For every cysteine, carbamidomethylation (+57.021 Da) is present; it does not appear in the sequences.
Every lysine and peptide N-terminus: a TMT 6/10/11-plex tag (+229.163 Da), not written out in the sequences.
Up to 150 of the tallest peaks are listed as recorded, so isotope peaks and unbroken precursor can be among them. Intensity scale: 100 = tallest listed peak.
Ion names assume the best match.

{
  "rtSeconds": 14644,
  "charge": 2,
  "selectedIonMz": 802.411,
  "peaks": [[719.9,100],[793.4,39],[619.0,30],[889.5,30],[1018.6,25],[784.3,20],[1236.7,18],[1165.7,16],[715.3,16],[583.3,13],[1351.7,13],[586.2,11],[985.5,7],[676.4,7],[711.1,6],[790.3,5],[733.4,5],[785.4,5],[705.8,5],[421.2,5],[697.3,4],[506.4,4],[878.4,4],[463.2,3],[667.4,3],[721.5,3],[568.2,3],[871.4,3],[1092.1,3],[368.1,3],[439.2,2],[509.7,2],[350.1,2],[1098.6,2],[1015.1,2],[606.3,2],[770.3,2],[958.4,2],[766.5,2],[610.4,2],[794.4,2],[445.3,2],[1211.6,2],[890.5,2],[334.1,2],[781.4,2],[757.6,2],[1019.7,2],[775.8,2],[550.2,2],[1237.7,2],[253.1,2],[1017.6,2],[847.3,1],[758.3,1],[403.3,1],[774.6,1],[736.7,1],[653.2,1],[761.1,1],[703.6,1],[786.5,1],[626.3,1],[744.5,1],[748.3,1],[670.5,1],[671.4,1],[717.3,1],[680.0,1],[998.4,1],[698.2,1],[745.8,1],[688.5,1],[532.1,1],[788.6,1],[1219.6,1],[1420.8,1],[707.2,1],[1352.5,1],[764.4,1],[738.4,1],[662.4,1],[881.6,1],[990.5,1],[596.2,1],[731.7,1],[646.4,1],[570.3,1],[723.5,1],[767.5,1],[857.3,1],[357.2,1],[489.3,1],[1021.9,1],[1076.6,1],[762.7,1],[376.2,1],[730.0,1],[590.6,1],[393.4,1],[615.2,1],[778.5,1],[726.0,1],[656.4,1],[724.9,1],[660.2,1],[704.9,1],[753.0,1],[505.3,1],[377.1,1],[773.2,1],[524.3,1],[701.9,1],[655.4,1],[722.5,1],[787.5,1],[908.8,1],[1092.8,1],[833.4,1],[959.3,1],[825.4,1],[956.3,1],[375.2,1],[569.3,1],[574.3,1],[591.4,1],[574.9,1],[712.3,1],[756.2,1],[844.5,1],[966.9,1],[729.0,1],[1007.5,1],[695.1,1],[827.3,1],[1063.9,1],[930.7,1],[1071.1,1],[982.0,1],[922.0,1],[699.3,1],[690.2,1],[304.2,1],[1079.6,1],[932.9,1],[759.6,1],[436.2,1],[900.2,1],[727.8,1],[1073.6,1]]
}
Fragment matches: y3 (368.1), y4 (439.2), y5 (586.2), y6 (715.3), y8 (871.4), y9 (985.5), y10 (1098.6), b2 (506.4), b4 (733.4), b6 (889.5), b7 (1018.6), b8 (1165.7), b9 (1236.7), b10 (1351.7), y3-H2O (350.1), y4-H2O (421.2), y5-H2O (568.2), y6-H2O (697.3), precursor-H2O²⁺ (793.4), y5-H2O iso1 (569.3), y6-H2O iso1 (698.2), b6 iso1 (890.5), b7 iso1 (1019.7), b9 iso1 (1237.7)
What it could be:
1. YLLNGVEFADSF | near certain
Calculated monoisotopic mass: 1602.8133 Da; Share of listed intensity explained: 40%; Backbone bonds with an ion: 8 of 11; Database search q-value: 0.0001; Peptide ends: one end was not made by the enzyme

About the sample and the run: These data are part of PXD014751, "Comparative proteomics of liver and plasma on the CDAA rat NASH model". The biological material was derived from Rattus norvegicus. Recorded for this sample: strain: Han Wistar (RjHan:WI); time: 12 weeks on diet; diet: CDAA and CSAA animals mixed in one TMT plex. The digest was prepared with trypsin. Acquisition: CID on Orbitrap Fusion Lumos. Expect fragment mass errors of up to 0.5 m/z.